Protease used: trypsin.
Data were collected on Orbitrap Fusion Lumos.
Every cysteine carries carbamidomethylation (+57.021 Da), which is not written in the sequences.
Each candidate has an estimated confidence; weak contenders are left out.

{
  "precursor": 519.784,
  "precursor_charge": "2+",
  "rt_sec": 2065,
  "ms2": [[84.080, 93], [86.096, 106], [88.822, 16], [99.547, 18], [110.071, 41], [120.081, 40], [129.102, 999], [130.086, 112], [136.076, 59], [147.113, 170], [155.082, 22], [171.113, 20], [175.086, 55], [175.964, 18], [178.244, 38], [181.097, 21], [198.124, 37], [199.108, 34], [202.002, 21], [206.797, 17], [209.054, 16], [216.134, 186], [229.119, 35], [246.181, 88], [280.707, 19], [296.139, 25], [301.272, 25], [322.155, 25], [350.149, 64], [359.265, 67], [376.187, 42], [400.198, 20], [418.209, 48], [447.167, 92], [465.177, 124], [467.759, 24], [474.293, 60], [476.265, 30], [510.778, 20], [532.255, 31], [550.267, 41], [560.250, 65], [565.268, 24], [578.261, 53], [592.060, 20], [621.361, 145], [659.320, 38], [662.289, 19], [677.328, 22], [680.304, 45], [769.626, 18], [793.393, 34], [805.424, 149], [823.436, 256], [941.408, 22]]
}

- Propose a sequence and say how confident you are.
  * SKW[Oxidation]FDIVK	90%

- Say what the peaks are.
  84.080 = Imm-K-NH3, 86.096 = Imm-L/I, 120.081 = Imm-F, 129.102 = y1-H2O, 130.086 = y1-NH3, 147.113 = y1, 198.124 = b2-H2O, 199.108 = b2-NH3, 216.134 = b2, 229.119 = internal-DI, 246.181 = y2, 322.155 = internal-W[Oxidation]F-CO, 350.149 = internal-W[Oxidation]F, 359.265 = y3, 376.187 = internal-FDI, 400.198 = b3-H2O, 418.209 = b3, 465.177 = internal-W[Oxidation]FD, 467.759 = y7-NH3 2+, 474.293 = y4, 476.265 = y7 2+, 510.778 = precursor-H2O 2+, 578.261 = internal-W[Oxidation]FDI, 621.361 = y5, 662.289 = b5-H2O, 680.304 = b5, 793.393 = b6, 805.424 = y6-H2O, 823.436 = y6